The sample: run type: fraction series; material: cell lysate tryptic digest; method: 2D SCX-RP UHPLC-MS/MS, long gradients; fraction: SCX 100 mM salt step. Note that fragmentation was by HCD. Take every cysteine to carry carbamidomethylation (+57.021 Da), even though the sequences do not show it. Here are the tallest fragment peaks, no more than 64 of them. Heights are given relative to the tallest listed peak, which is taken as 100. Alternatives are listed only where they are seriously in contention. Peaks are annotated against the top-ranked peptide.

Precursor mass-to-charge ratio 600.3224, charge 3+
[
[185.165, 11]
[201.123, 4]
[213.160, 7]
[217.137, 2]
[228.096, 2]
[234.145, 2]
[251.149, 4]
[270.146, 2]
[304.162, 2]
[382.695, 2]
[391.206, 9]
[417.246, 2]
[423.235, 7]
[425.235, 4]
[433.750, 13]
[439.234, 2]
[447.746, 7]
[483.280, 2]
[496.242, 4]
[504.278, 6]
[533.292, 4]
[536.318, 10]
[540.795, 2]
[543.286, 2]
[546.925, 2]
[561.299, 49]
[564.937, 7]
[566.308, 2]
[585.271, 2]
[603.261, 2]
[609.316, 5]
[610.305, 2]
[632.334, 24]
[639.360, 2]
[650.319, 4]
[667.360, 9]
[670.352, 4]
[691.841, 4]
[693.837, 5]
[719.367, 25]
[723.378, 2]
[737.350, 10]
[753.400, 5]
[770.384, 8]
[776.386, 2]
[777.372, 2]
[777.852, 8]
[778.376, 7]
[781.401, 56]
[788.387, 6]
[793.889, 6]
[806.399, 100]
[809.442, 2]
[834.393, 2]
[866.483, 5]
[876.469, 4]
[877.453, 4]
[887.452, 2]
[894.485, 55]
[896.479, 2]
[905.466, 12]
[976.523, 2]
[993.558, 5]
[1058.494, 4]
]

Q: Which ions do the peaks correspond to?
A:
ion	m/z
y2 +ER	304.16
y3 +L	417.25
y4 +S	504.28
y5 +G	561.30
y6 +A	632.33
y7 +S	719.37
y8 +S	806.40
y9 +V	905.47
b4	423.24
b5 +L	536.32
b6 +M	667.36
b7 +N	781.40
b7²⁺	391.21
b8 +I	894.49
b8²⁺	447.75
b9 +V	993.56
b10²⁺ +S	540.80
y5-H2O	543.29
y8-H2O	788.39
y9-H2O	887.45
b7-NH3²⁺	382.70
b8-H2O	876.47
b8-NH3	877.45
b8-NH3²⁺	439.23
b9-NH3	976.52
a6	639.36
internal IV-CO	185.17
internal SL	201.12
internal IV	213.16
internal IH	251.15

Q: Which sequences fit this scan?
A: TAIHLMNIVSSAGSLER 99%

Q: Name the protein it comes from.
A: Dedicator of cytokinesis protein 7 (DOCK7, Q96N67), residues 401 to 417.